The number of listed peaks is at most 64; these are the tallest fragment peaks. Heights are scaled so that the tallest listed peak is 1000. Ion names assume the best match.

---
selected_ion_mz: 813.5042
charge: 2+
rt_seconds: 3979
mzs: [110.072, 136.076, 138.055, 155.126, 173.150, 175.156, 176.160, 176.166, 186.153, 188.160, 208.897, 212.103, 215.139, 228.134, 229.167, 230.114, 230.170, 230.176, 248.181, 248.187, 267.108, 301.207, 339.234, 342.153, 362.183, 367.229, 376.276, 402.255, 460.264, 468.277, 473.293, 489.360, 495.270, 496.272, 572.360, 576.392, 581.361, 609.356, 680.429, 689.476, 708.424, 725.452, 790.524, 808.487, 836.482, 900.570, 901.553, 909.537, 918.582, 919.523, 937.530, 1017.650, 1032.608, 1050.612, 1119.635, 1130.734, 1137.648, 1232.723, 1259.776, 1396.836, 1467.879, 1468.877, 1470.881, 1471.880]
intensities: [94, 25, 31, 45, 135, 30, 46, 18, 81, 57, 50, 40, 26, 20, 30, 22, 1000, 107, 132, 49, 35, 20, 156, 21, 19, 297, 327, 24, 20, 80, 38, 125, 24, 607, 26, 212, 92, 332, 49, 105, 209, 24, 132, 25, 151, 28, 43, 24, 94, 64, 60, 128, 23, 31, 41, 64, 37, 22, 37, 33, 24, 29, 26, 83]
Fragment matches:
376.28 y1
489.36 y2
576.39 y3
689.48 y4
790.52 y5
918.58 y6
1017.65 y7
1130.73 y8
1259.78 y9
367.23 b1
496.27 b2
609.36 b3
708.42 b4
836.48 b5
937.53 b6
1050.61 b7
1137.65 b8
900.57 y6-H2O
901.55 y6-NH3
919.52 b6-H2O
460.26 b6-H2O++
1032.61 b7-H2O
1119.64 b8-H2O
1232.72 b9-H2O
339.23 a1
468.28 a2
581.36 a3
680.43 a4
808.49 a5
909.54 a6
212.10 int QT-H2O
215.14 int TL
228.13 int VQ
230.11 int QT
110.07 immonium H
230.17 intact tag
Best match: [+229.1629]-HEIVQTLSLK[+229.1629] (0.99)
Mods: a TMT 6/10/11-plex tag on the N-terminus and a TMT 6/10/11-plex tag on K10
Theoretical neutral mass: 1624.9918 Da
Taxon: Homo sapiens

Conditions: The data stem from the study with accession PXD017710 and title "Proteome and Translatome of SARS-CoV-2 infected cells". The sample under study is from Homo sapiens. The sample: run type: fraction series; material: cells; fraction: 6. Enzyme: trypsin. Instrument: Q Exactive HF; fragmentation: HCD.